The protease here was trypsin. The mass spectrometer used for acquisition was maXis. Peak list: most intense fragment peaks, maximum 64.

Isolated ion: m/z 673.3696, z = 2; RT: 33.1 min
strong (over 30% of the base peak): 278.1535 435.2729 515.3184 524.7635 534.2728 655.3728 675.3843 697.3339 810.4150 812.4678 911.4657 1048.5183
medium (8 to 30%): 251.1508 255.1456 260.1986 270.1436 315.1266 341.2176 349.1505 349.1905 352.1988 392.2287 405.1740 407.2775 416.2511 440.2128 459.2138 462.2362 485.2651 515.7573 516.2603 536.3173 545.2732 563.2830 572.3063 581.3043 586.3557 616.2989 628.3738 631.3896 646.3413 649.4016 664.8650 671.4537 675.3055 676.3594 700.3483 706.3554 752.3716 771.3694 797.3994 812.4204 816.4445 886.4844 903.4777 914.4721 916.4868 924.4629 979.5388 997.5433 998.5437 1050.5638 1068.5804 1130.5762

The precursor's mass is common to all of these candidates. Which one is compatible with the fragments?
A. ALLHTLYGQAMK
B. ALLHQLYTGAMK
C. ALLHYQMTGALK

Option: A; peptide: ALLHTLYGQAMK. Count of matched b and y ions: 15 for A, 9 for B and 6 for C.

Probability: 99%
Assignments: 278.1535 y2; 349.1905 y3; 534.2728 y5; 697.3339 y6; 810.4150 y7; 911.4657 y8; 1048.5183 y9; 524.7635 y9++; 581.3043 y10++; 435.2729 b4; 536.3173 b5; 649.4016 b6; 812.4678 b7; 997.5433 b9; 1068.5804 b10; 515.7573 y9-H2O++; 516.2603 y9-NH3++; 572.3063 y10-H2O++; 631.3896 b6-H2O; 979.5388 b9-H2O; 1050.5638 b10-H2O; 407.2775 a4; 664.8650 precursor-NH3++; 251.1508 int LH; 349.1505 int YGQ; 352.1988 int LHT; 462.2362 int LYGQ